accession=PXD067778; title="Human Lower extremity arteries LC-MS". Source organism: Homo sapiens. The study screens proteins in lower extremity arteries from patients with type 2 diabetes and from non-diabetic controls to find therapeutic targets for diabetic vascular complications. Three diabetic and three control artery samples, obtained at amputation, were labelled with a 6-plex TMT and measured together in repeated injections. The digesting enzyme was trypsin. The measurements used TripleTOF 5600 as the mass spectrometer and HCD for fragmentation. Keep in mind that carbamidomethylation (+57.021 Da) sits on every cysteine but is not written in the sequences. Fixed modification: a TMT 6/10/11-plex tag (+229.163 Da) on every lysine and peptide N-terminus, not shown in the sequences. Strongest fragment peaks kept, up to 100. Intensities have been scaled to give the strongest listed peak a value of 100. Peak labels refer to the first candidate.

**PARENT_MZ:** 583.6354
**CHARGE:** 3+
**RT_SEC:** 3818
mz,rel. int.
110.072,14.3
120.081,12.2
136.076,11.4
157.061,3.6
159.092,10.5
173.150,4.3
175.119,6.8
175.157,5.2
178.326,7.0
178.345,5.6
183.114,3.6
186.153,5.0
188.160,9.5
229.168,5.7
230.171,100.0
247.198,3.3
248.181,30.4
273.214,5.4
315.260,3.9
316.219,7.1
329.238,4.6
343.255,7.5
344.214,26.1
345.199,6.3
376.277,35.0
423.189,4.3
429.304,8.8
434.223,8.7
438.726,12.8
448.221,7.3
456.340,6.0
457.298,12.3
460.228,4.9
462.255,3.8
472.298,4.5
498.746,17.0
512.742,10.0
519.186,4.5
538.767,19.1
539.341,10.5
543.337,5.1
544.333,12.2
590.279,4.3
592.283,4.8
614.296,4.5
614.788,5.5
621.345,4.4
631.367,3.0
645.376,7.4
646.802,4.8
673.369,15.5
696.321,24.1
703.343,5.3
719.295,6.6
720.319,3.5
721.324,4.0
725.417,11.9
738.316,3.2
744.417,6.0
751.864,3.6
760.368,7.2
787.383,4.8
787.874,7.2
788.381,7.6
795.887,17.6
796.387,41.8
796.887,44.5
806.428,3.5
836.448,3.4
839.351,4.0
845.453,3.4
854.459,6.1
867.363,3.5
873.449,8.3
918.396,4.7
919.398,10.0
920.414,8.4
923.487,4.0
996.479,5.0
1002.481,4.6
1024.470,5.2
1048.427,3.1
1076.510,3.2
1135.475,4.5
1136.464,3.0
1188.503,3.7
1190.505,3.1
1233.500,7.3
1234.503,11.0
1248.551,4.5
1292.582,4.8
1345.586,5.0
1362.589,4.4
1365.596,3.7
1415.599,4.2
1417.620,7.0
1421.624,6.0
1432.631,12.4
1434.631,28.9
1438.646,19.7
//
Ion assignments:
- 175.119: y1 +R
- 873.449: y8
- 1292.582: y13
- 646.802: y13 2+
- 703.343: y14 2+ +I
- 344.214: b1 +N
- 457.298: b2 +I
- 544.333: b3 +S
- 631.367: b4 +S
- 316.219: a1
- 429.304: a2
- 230.171: tag ion
Proposed sequence: NISSGSTTSADLPNR 0.75